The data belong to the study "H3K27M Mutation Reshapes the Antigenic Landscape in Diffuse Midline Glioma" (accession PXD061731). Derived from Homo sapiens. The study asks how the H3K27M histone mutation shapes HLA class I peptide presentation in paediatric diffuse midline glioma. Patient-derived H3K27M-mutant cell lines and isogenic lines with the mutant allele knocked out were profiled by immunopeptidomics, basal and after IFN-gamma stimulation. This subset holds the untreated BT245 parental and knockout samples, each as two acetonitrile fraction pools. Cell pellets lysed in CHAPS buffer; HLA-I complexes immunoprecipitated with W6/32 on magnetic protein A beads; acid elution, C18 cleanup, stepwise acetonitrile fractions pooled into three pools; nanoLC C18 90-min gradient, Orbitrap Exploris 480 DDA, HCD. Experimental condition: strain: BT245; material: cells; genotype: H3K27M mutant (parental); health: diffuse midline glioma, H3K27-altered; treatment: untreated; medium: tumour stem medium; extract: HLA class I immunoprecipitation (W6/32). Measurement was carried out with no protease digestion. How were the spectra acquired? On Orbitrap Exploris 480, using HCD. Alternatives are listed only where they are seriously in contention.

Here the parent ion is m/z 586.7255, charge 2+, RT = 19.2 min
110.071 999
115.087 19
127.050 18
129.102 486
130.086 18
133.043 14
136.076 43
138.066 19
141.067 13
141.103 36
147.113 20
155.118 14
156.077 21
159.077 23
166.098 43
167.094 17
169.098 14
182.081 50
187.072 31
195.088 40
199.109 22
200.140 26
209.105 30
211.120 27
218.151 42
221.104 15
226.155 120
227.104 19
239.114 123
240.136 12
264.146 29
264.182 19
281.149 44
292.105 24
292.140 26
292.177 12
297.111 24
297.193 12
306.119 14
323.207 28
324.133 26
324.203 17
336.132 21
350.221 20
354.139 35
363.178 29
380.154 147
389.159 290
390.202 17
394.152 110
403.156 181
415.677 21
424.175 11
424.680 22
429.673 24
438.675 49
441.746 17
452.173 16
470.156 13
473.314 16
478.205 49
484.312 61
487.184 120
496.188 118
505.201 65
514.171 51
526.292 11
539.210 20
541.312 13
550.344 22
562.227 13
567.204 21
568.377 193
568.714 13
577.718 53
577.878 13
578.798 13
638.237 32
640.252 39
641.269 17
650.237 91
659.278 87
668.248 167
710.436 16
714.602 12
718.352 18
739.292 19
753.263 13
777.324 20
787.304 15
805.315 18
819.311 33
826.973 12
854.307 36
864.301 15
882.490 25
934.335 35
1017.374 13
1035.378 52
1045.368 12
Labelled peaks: 182.08: y1 +Y; 297.11: y2 +D; 505.20: y4 +HA; 562.23: y5 +G; 659.28: y6 +P; 819.31: y7 +C[+57.0215]; 934.34: y8 +D; 1035.38: y9 +T; 239.11: b2 +HT; 354.14: b3 +D; 514.17: b4 +C[+57.0215]; 306.12: b5++ +P; 668.25: b6 +G; 805.32: b7 +H; 403.16: b7++; 438.68: b8++ +A; 496.19: b9++ +D; 641.27: y6-H2O; 1017.37: y9-H2O; 221.10: b2-H2O; 336.13: b3-H2O; 650.24: b6-H2O; 787.30: b7-H2O; 394.15: b7-H2O++; 429.67: b8-H2O++; 211.12: a2; 640.25: a6; 577.72: parent-H2O++; 159.08: internal-AD-CO; 167.09: internal-GH-CO; 187.07: internal-AD; 195.09: internal-GH; 209.11: internal-HA; 292.14: internal-PGH; 324.13: internal-HAD; 363.18: internal-PGHA; 452.17: internal-C[+57.0215]PGH; 478.21: internal-PGHAD; 110.07: immonium H; 133.04: immonium C(cam); 136.08: immonium Y
Candidates:
1. HTDC[+57.0215]PGHADY 0.99
PTMs: carbamidomethylation on C4
Formula: C48H65N15O18S
Mass error: +1.0 ppm
Explained intensity: 54%
Bonds covered: 9 of 9
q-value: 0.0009
Neutral mass: 1171.436 Da
Stretches of unproven order: none